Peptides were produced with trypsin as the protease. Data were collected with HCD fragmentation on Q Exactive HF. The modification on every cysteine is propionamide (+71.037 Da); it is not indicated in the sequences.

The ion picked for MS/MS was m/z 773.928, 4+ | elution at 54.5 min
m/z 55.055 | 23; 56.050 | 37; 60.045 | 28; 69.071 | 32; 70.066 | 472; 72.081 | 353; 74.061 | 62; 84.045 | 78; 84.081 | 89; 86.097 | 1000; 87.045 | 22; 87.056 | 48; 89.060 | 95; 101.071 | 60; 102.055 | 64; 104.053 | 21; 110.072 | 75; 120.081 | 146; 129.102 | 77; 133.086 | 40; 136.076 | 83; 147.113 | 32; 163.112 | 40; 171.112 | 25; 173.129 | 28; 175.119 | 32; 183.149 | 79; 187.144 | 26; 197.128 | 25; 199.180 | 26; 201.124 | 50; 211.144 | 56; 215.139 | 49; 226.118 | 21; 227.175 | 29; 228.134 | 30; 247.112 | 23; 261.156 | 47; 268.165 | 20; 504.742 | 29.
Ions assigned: 60.045 imm(S), 70.066 imm(P), 72.081 imm(V), 74.061 y1++, 84.045 imm(E-H2O), 84.081 imm(K-NH3), 86.097 imm(L/I), 87.056 imm(N), 102.055 imm(E), 110.072 imm(H), 120.081 imm(F), 129.102 y1-H2O+, 136.076 imm(Y), 147.113 y1+, 171.112 internal IG, 173.129 internal IS-CO, 183.149 internal PI-CO, 187.144 internal IT-CO, 197.128 internal IT-H2O, 199.180 internal II-CO, 201.124 internal IS, 211.144 internal PI, 215.139 internal IT, 227.175 internal II, 261.156 y2+, 268.165 internal PIG, 504.742 b8++
Match: YFRDEISPIITPIGLDPTHPFPLLVNK
P(correct): 0.60
Neutral mass: 3091.683 Da